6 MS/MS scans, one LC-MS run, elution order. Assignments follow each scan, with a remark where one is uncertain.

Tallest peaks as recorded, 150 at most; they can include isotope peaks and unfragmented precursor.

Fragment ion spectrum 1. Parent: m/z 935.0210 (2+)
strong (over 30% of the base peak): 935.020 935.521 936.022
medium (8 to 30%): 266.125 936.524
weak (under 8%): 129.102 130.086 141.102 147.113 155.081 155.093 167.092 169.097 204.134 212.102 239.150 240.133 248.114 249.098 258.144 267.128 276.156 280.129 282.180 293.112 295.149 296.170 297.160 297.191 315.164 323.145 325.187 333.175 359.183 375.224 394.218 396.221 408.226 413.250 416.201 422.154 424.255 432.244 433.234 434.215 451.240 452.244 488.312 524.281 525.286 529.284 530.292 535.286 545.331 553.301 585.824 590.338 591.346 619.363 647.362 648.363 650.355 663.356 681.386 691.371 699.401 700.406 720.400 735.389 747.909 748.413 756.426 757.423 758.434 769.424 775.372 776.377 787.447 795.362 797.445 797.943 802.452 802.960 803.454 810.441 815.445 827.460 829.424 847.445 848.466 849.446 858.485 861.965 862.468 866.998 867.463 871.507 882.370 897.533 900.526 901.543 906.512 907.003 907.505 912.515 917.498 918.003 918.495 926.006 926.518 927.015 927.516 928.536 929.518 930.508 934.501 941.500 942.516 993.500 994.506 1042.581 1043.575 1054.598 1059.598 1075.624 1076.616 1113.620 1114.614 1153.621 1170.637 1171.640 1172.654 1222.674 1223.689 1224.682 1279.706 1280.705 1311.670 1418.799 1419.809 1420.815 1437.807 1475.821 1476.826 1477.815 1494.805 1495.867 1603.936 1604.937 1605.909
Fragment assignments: y1 = 147.113; y2 = 276.156; y3 = 375.224; y4 = 488.312; y5 = 545.331; y7 = 699.401; y8 = 827.460; y9 = 941.500; y10 = 1054.598; y12 = 1222.674; y14 = 1418.799; y15 2+ = 802.452; b2 = 266.125; b3 = 451.240; b5 = 647.362; b7 = 815.445; b8 = 928.536; b9 = 1042.581; b10 = 1170.637; b10 2+ = 585.824; b13 2+ = 691.371; b14 = 1494.805; b14 2+ = 747.909; b15 2+ = 797.445; b16 2+ = 861.965; y1-H2O = 129.102; y1-NH3 = 130.086; y2-H2O = 258.144; y7-H2O = 681.386; y8-NH3 = 810.441; b2-H2O = 248.114; b2-NH3 = 249.098; b3-H2O = 433.234; b3-NH3 = 434.215; b10-NH3 = 1153.621; a5 = 619.363; p-H2O 2+ = 926.006; p-NH3 2+ = 926.518; p 2+ = 935.020; int(PA-CO) = 141.102; int(PG) = 155.081; int(PA) = 169.097; int(PGG) = 212.102; int(PAL) = 282.180; int(PGGI) = 325.187; int(PALN) = 396.221; int(PGGIV) = 424.255; int(PALNQ) = 524.281; b2 iso1 = 267.128; b3 iso1 = 452.244; int(PALNQ) iso1 = 525.286; b5 iso1 = 648.363; y7 iso1 = 700.406; b14 2+ iso1 = 748.413; b15 2+ iso1 = 797.943; y15 2+ iso1 = 802.960; b16 2+ iso1 = 862.468; p-NH3 2+ iso1 = 927.015; p-NH3 2+ iso2 = 927.516; p 2+ iso1 = 935.521; p 2+ iso2 = 936.022; p 2+ iso3 = 936.524; b10 iso1 = 1171.640; y14 iso1 = 1419.809; y14 iso2 = 1420.815
Proposed sequence: HQK[+57.0215]PVPALNQPGGIVEK
Est. probability: 75%
Other possibilities: nothing close

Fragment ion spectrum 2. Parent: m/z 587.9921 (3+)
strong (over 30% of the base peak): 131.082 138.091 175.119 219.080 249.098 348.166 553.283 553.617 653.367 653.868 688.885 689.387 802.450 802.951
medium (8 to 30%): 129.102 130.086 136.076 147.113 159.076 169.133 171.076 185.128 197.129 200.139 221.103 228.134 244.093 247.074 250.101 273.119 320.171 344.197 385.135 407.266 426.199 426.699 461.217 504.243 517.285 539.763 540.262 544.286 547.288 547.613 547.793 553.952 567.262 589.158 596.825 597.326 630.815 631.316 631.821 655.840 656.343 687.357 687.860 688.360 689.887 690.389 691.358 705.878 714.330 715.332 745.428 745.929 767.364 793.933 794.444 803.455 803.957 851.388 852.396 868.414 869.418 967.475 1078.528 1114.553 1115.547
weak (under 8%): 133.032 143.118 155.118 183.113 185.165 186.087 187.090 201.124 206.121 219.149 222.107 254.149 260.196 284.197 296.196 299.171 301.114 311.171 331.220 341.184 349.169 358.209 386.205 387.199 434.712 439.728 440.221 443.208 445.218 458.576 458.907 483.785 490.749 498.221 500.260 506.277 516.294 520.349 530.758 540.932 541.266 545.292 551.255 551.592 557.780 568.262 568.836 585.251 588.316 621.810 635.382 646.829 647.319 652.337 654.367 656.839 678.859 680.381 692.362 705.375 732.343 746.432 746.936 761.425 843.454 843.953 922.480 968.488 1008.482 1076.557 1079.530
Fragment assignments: y1 = 175.119; y2 = 331.220; y4 = 517.285; y7 2+ = 490.749; y8 2+ = 547.288; y9 2+ = 596.825; y10 2+ = 653.367; y11 2+ = 688.885; y12 2+ = 745.428; y13 2+ = 802.450; b2 = 159.076; b3 = 273.119; b4 = 386.205; y4-NH3 = 500.260; y8-NH3 = 1076.557; y13-NH3 2+ = 793.933; a2 = 131.082; a4 = 358.209; int(ALV) = 284.197; int(ANI) = 299.171; immonium Y = 136.076; y8 2+ iso1 = 547.793; y9 2+ iso1 = 597.326; y10 2+ iso1 = 653.868; y10 2+ iso2 = 654.367; y11 2+ iso1 = 689.387; y11 2+ iso2 = 689.887; y11 2+ iso3 = 690.389; y12 2+ iso1 = 745.929; y12 2+ iso2 = 746.432; y12 2+ iso3 = 746.936; y13 2+ iso1 = 802.951; y13 2+ iso2 = 803.455; y13 2+ iso3 = 803.957
Proposed sequence: SANIALVLYK[+57.0215]DGERR
Est. probability: 40%
Other possibilities: SANIALVLYKD[+57.0215]GERR (prob. 30%)

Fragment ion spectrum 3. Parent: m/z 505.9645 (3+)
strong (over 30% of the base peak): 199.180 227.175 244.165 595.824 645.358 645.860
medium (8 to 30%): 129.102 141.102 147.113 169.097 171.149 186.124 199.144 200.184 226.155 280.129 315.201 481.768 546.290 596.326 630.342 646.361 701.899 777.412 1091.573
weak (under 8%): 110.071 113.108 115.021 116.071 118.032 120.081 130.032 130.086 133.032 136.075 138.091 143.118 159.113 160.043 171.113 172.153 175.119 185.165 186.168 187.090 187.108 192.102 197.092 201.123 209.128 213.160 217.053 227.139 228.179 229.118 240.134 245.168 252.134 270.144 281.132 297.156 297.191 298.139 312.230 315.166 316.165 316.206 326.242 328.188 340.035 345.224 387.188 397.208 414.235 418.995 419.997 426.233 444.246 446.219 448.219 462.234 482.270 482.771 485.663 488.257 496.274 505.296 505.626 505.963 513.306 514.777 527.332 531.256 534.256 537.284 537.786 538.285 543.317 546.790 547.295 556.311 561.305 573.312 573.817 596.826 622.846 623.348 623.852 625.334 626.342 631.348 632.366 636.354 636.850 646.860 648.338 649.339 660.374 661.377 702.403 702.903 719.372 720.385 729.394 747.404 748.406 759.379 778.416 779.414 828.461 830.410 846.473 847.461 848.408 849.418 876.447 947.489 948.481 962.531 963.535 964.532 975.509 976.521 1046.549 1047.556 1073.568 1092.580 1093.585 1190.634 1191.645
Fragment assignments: y1 = 147.113; y2 = 244.165; y3 = 315.201; y4 = 444.246; y5 = 543.317; y6 = 630.342; y7 = 777.412; y8 = 962.531; y8 2+ = 481.768; y9 = 1091.573; y9 2+ = 546.290; y10 = 1190.634; y10 2+ = 595.824; y11 2+ = 645.358; y12 2+ = 701.899; b2 = 227.175; b3 = 326.242; y1-H2O = 129.102; y1-NH3 = 130.086; y2-H2O = 226.155; y2-NH3 = 227.139; y3-H2O = 297.191; y4-H2O = 426.233; y9-H2O = 1073.568; y9-H2O 2+ = 537.284; y11-H2O 2+ = 636.354; a2 = 199.180; p 3+ = 505.963; int(AP-CO) = 141.102; int(SV-CO) = 159.113; int(AP) = 169.097; int(VV-CO) = 171.149; int(IV-CO) = 185.165; int(SV) = 187.108; int(VV) = 199.144; int(VE-CO) = 201.123; int(IV) = 213.160; int(VE) = 229.118; int(EAP-H2O) = 280.129; int(EK[+57.0215]-H2O) = 297.156; int(EAP) = 298.139; int(IVV) = 312.230; int(EK[+57.0215]) = 315.166; int(VVE) = 328.188; int(SVEA) = 387.188; int(VEAP) = 397.208; int(VEK[+57.0215]) = 414.235; int(EK[+57.0215]F) = 462.234; int(VVEK[+57.0215]) = 513.306; int(VEK[+57.0215]F) = 561.305; immonium F = 120.081; int(VV-CO) iso1 = 172.153; int(IV-CO) iso1 = 186.168; a2 iso1 = 200.184; b2 iso1 = 228.179; y2 iso1 = 245.168; int(EAP-H2O) iso1 = 281.132; y3 iso1 = 316.206; y8 2+ iso1 = 482.270; y8 2+ iso2 = 482.771; y9-H2O 2+ iso1 = 537.786; y9-H2O 2+ iso2 = 538.285; y9 2+ iso1 = 546.790; y9 2+ iso2 = 547.295; y10 2+ iso1 = 596.326; y10 2+ iso2 = 596.826; y6 iso1 = 631.348; y11-H2O 2+ iso1 = 636.850; y11 2+ iso1 = 645.860; y11 2+ iso2 = 646.361; y11 2+ iso3 = 646.860; y12 2+ iso1 = 702.403; y12 2+ iso2 = 702.903; y7 iso1 = 778.416; y7 iso2 = 779.414; y8 iso1 = 963.535; y8 iso2 = 964.532; y9 iso1 = 1092.580; y9 iso2 = 1093.585; y10 iso1 = 1191.645
Proposed sequence: LIVVEK[+57.0215]FSVEAPK
Est. probability: 90%
Other possibilities: nothing close
Mass error: +0.6 ppm | Cleavages seen: 12 of 12

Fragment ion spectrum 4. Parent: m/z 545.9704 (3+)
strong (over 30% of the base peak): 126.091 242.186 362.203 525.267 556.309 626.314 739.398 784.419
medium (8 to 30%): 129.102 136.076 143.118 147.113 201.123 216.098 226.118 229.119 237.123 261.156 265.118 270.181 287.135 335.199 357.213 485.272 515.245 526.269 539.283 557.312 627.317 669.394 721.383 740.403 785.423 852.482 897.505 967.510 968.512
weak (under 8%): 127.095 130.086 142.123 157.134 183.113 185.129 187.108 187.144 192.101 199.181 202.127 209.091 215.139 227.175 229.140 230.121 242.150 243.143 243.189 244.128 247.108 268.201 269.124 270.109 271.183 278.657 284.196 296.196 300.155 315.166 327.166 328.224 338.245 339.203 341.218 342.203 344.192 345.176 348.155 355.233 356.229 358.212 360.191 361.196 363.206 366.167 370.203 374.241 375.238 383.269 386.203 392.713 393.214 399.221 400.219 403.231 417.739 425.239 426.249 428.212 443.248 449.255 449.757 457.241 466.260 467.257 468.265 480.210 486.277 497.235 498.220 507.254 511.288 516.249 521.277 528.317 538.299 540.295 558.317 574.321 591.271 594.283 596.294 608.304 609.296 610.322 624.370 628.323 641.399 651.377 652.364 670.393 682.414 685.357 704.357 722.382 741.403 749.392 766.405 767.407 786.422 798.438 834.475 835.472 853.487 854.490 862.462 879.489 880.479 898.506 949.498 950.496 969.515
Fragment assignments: y1 = 147.113; y2 = 261.156; y3 = 362.203; y4 = 525.267; y5 = 626.314; y6 = 739.398; y6 2+ = 370.203; y7 = 852.482; y8 = 967.510; b2 = 270.181; b3 = 357.213; b4 = 485.272; b5 = 556.309; b5 2+ = 278.657; b6 = 669.394; b6 2+ = 335.199; b7 = 784.419; b7 2+ = 392.713; b8 = 897.505; b8 2+ = 449.255; y1-H2O = 129.102; y1-NH3 = 130.086; y2-H2O = 243.143; y2-NH3 = 244.128; y3-H2O = 344.192; y3-NH3 = 345.176; y4-H2O = 507.254; y5-H2O = 608.304; y6-H2O = 721.383; y7-H2O = 834.475; y7-H2O 2+ = 417.739; y8-H2O = 949.498; b3-H2O = 339.203; b4-H2O = 467.257; b5-H2O = 538.299; b5-NH3 = 539.283; b6-H2O = 651.377; b6-NH3 = 652.364; b7-H2O = 766.405; b8-H2O = 879.489; b8-NH3 = 880.479; a1 = 143.118; a2 = 242.186; a5 = 528.317; a6 = 641.399; p-NH3 3+ = 540.295; int(AL-CO) = 157.134; int(AL) = 185.129; int(VS) = 187.108; int(LT-CO) = 187.144; int(IL-CO) = 199.181; int(LD-CO) = 201.123; int(LT) = 215.139; int(SQ) = 216.098; int(IL) = 227.175; int(LD) = 229.119; int(TY-CO) = 237.123; int(TY-H2O) = 247.108; int(TY) = 265.118; int(SQA-H2O) = 269.124; int(SQA) = 287.135; int(ALD) = 300.155; int(VSQ) = 315.166; int(ILT) = 328.224; int(LDI) = 342.203; int(TYT-H2O) = 348.155; int(TYT) = 366.167; int(VSQA) = 386.203; int(SQAL) = 400.219; int(QALD) = 428.212; int(DILT) = 443.248; int(TYTN) = 480.210; immonium K(ac)-NH3 = 126.091; immonium Y = 136.076; immonium K(ac)-NH3 iso1 = 127.095; int(LD-CO) iso1 = 202.127; int(LD) iso1 = 230.121; a2 iso1 = 243.189; b2 iso1 = 271.183; y3 iso1 = 363.206; b7 2+ iso1 = 393.214; b8 2+ iso1 = 449.757; b4-H2O iso1 = 468.265; b4 iso1 = 486.277; y4 iso1 = 526.269; b5 iso1 = 557.312; b5 iso2 = 558.317; y5 iso1 = 627.317; y5 iso2 = 628.323; b6 iso1 = 670.393; y6-H2O iso1 = 722.382; y6 iso1 = 740.403; y6 iso2 = 741.403; b7-H2O iso1 = 767.407; b7 iso1 = 785.423; b7 iso2 = 786.422; y7-H2O iso1 = 835.472; y7 iso1 = 853.487; y7 iso2 = 854.490; b8 iso1 = 898.506; y8-H2O iso1 = 950.496; y8 iso1 = 968.512; y8 iso2 = 969.515
Proposed sequence: K[+42.0106]VSQALDILTYTNK
Est. probability: 70%
Other possibilities: [+42.0106]-KVSQALDILTYTNK (prob. 20%)

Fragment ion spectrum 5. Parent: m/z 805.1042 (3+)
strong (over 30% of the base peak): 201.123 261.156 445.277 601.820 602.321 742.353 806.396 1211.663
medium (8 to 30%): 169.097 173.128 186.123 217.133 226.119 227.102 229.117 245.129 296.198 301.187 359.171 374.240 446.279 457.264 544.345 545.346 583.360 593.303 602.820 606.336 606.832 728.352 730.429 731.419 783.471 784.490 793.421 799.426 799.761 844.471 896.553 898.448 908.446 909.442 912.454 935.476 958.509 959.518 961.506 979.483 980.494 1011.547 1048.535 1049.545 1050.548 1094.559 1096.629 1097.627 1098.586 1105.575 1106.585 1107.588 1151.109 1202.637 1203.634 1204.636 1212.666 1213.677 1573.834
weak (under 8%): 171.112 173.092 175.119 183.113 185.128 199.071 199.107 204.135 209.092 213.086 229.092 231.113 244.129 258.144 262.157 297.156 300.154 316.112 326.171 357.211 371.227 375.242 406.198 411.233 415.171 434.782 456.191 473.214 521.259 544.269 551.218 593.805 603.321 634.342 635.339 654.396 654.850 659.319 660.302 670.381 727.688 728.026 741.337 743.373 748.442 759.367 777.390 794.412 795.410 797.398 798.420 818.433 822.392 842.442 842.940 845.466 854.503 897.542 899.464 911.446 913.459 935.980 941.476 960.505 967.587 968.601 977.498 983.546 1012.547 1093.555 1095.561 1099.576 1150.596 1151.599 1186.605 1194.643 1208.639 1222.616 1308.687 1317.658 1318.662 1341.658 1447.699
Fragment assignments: y2 = 261.156; y3 = 374.240; y4 = 445.277; y5 = 544.345; y6 = 730.429; y7 = 844.471; y8 = 958.509; y9 = 1105.575; y10 = 1202.637; y10 2+ = 601.820; y11 = 1317.658; y13 2+ = 759.367; y20 2+ = 1150.596; b2 = 201.123; b4 = 371.227; b7 = 783.471; b8 = 896.553; b9 = 967.587; b10 = 1096.629; b11 = 1211.663; b11 2+ = 606.336; b15 2+ = 842.442; b16 2+ = 935.476; y2-NH3 = 244.129; y3-NH3 = 357.211; y8-NH3 = 941.476; y10-NH3 2+ = 593.303; y19-NH3 2+ = 1098.586; b2-H2O = 183.113; b3-H2O = 296.198; b11-NH3 = 1194.643; a2 = 173.128; p-NH3 3+ = 799.426; int(LG) = 171.112; int(LA) = 185.128; int(DP) = 213.086; int(PF-CO) = 217.133; int(NN) = 229.092; int(PF) = 245.129; int(SLG) = 258.144; int(AED) = 316.112; int(PFN) = 359.171; int(NNW) = 415.171; int(PFNN) = 473.214; y2 iso1 = 262.157; y3 iso1 = 375.242; y4 iso1 = 446.279; y5 iso1 = 545.346; y10-NH3 2+ iso1 = 593.805; y10 2+ iso1 = 602.321; y10 2+ iso2 = 602.820; y10 2+ iso3 = 603.321; b11 2+ iso1 = 606.832; p-NH3 3+ iso1 = 799.761; b15 2+ iso1 = 842.940; b16 2+ iso1 = 935.980; y8 iso1 = 959.518; b10 iso1 = 1097.627; y9 iso1 = 1106.585; y9 iso2 = 1107.588; y10 iso1 = 1203.634; y10 iso2 = 1204.636; b11 iso1 = 1212.666; b11 iso2 = 1213.677; y11 iso1 = 1318.662
Proposed sequence: ISLGVK[+57.0215]QLAEDPFNNWVALNK
Est. probability: 70%
Other possibilities: nothing close

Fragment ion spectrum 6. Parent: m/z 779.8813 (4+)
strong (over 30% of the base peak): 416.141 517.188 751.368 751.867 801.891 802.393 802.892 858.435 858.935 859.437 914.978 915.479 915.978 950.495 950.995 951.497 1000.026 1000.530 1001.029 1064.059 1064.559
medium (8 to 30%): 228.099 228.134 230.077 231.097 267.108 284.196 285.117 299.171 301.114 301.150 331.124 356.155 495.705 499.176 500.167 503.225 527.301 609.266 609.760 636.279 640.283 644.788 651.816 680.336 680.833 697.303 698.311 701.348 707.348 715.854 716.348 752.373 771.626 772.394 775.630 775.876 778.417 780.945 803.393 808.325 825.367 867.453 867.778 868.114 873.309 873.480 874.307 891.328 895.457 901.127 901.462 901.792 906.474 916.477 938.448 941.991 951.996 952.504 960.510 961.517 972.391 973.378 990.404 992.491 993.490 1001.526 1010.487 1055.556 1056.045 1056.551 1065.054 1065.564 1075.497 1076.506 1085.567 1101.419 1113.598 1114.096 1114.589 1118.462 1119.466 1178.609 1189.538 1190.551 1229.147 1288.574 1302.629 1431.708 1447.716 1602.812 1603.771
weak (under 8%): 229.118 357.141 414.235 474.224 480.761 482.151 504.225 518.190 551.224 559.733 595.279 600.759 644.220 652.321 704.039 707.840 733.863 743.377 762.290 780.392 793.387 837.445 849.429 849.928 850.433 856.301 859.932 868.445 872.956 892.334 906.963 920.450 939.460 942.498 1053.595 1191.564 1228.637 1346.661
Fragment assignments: y2 = 285.117; y3 = 356.155; y4 = 503.225; y5 = 640.283; y6 = 697.303; y7 = 825.367; y8 = 938.448; y9 = 1075.497; y10 = 1189.538; y10 2+ = 595.279; y11 = 1302.629; y11 2+ = 651.816; y12 2+ = 715.854; y13 2+ = 751.368; y14 2+ = 801.891; y15 2+ = 858.435; y16 2+ = 914.978; y17 2+ = 950.495; y18 2+ = 1000.026; y19 2+ = 1064.059; y20 2+ = 1113.598; y22 2+ = 1228.637; y24 3+ = 867.453; y25 3+ = 901.127; b3 = 301.114; b4 = 416.141; b5 = 517.188; b8 = 762.290; b9 = 891.328; b10 = 990.404; b11 = 1118.462; b13 = 1288.574; y2-H2O = 267.108; y14-NH3 2+ = 793.387; y15-H2O 2+ = 849.429; y16-NH3 2+ = 906.474; y17-NH3 2+ = 941.991; y19-NH3 2+ = 1055.556; b5-H2O = 499.176; b5-NH3 = 500.167; b7-NH3 = 644.220; b9-NH3 = 874.307; b10-H2O = 972.391; b10-NH3 = 973.378; b11-NH3 = 1101.419; p-NH3 4+ = 775.630; int(VQ) = 228.134; int(EV) = 229.118; int(ND) = 230.077; int(TE) = 231.097; int(VAL) = 284.196; int(QVA) = 299.171; int(TAQ) = 301.150; int(NDT) = 331.124; int(LTAQ) = 414.235; y4 iso1 = 504.225; b5 iso1 = 518.190; y11 2+ iso1 = 652.321; y6 iso1 = 698.311; y13 2+ iso1 = 751.867; y13 2+ iso2 = 752.373; p-NH3 4+ iso1 = 775.876; y14 2+ iso1 = 802.393; y14 2+ iso2 = 802.892; y14 2+ iso3 = 803.393; y15-H2O 2+ iso1 = 849.928; y15-H2O 2+ iso2 = 850.433; y15 2+ iso1 = 858.935; y15 2+ iso2 = 859.437; y15 2+ iso3 = 859.932; b9 iso1 = 892.334; y25 3+ iso1 = 901.462; y25 3+ iso2 = 901.792; y16 2+ iso1 = 915.479; y16 2+ iso2 = 915.978; y16 2+ iso3 = 916.477; y17-NH3 2+ iso1 = 942.498; y17 2+ iso1 = 950.995; y17 2+ iso2 = 951.497; y17 2+ iso3 = 951.996; y18 2+ iso1 = 1000.530; y18 2+ iso2 = 1001.029; y18 2+ iso3 = 1001.526; y19 2+ iso1 = 1064.559; y19 2+ iso2 = 1065.054; y19 2+ iso3 = 1065.564; y9 iso1 = 1076.506; y20 2+ iso1 = 1114.096; y20 2+ iso2 = 1114.589; b11 iso1 = 1119.466; y10 iso1 = 1190.551; y10 iso2 = 1191.564; y22 2+ iso1 = 1229.147
Proposed sequence: DANDTGSTEVQVALLTAQINHLQGHFAEH
Est. probability: 99%
Other possibilities: nothing close
Mass error: +0.1 ppm | Cleavages seen: 24 of 28

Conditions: Experimental condition: method: data-dependent acquisition. Enzyme used for proteolysis: trypsin. Method used for fragmentation: HCD.